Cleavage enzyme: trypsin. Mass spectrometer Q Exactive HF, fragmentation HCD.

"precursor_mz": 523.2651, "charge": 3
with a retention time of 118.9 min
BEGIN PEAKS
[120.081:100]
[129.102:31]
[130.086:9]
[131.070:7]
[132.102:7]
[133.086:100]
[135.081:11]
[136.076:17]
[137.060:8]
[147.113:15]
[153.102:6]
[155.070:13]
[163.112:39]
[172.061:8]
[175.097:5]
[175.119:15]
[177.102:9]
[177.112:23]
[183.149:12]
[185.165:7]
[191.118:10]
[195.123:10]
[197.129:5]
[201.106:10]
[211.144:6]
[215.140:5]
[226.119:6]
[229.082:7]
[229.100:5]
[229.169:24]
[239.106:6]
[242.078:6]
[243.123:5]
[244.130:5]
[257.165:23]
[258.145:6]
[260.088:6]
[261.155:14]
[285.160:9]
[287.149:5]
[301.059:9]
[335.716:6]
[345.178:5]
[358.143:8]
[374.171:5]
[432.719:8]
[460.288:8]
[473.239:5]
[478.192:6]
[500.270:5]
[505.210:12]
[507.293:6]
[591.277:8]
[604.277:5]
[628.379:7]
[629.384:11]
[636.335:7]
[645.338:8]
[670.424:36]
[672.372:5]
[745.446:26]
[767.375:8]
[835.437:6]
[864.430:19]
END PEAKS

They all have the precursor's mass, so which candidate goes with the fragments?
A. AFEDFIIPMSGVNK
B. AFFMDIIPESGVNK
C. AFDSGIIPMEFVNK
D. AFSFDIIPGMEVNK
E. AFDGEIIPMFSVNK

AFDSGIIPMEFVNK (C). b and y ion matches: 2 for A, 2 for B, 9 for C, 2 for D and 2 for E.

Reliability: 0.99
Fragment ions:
147.113: y1 +K
261.155: y2 +N
507.293: y4 +FV
636.335: y5 +E
767.375: y6 +M
864.430: y7 +P
432.719: y7²⁺
478.192: b5
591.277: b6 +I
129.102: y1-H2O
130.086: y1-NH3
244.130: y2-NH3
191.118: a2
242.078: internal DSG-H2O
258.145: internal SGI
260.088: internal DSG
358.143: internal PME
505.210: internal PMEF
604.277: internal PMEFV
120.081: imm F